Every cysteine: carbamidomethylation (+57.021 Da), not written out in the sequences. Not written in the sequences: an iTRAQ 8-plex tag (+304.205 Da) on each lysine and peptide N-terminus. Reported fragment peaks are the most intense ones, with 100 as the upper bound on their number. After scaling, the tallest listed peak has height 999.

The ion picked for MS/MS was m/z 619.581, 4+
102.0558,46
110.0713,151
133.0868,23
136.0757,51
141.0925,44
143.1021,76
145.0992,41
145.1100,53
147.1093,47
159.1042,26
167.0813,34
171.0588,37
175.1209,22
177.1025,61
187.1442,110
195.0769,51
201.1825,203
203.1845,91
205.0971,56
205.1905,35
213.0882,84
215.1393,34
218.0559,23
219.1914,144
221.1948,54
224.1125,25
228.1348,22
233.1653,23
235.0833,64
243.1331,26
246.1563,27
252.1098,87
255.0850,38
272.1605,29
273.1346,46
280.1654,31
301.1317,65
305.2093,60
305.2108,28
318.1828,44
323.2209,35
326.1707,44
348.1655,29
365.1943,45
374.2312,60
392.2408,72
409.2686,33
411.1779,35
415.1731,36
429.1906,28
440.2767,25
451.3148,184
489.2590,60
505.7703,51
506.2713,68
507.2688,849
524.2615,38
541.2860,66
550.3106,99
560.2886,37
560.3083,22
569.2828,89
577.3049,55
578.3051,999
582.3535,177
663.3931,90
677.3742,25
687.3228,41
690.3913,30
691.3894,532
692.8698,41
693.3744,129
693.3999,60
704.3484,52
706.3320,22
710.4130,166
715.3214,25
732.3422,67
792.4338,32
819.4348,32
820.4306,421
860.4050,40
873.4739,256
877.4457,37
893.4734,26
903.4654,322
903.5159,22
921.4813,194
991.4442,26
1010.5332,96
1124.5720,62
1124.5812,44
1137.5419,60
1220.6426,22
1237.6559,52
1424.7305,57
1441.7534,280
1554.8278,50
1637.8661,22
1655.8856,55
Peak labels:
m/z 102.0558: Imm-E
m/z 110.0713: Imm-H
m/z 136.0757: Imm-Y
m/z 177.1025: int GF-CO
m/z 187.1442: int TL-CO
m/z 205.0971: int GF
m/z 215.1393: int TL
m/z 224.1125: int NH-CO
m/z 228.1348: int LN
m/z 243.1331: int LE
m/z 252.1098: int NH
m/z 272.1605: int TLG
m/z 305.2108: tag ion
m/z 392.2408: b1+
m/z 415.1731: int NHY
m/z 451.3148: y1+
m/z 489.2590: b2-H2O+
m/z 505.7703: y5++
m/z 507.2688: b2+
m/z 550.3106: a3+
m/z 560.2886: b3-H2O+
m/z 578.3051: b3+
m/z 582.3535: y2+
m/z 663.3931: a4+
m/z 691.3894: b4+
m/z 692.8698: y8++
m/z 710.4130: y3+
m/z 792.4338: a5+
m/z 819.4348: y11-H2O++
m/z 820.4306: b5+
m/z 873.4739: y4+
m/z 903.4654: b6-H2O+
m/z 921.4813: b6+
m/z 1010.5332: y5+
m/z 1124.5812: y6+
m/z 1220.6426: b9-H2O+
m/z 1237.6559: y7+
m/z 1424.7305: y9-NH3+
m/z 1441.7534: y9+
m/z 1554.8278: y10+
m/z 1637.8661: y11-H2O+
m/z 1655.8856: y11+
Sequences that fit:
#1 SDALETLGFLNHYQMK | 0.99
Modified residues: only the fixed ones
Chemical formula: C97[13C]14H175N27[15N]2O32S
Calculated mass: 2474.3089 Da
Matched intensity: 68%
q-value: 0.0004
Source protein: Heterogeneous nuclear ribonucleoprotein L (Hnrnpl, Q8R081)
Location: 550-565
Organism: Mus musculus
Precursor neutral mass: 2474.295 Da
Order not fixed by the main ion series: none

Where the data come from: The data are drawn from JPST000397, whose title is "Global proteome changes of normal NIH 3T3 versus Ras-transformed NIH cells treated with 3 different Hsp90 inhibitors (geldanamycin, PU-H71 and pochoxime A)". The sample material stems from Mus musculus. Sample details: material: cultured fibroblast cells; time: 24 h treatment; medium: DMEM with 10% fetal bovine serum; mixed in run: normal NIH-3T3 and Ras-transformed NIH-3T3 cells treated with vehicle (DMSO), geldanamycin, PU-H71 or pochoxime A. Enzymatic digestion was performed using trypsin. The instrument was TripleTOF 5600.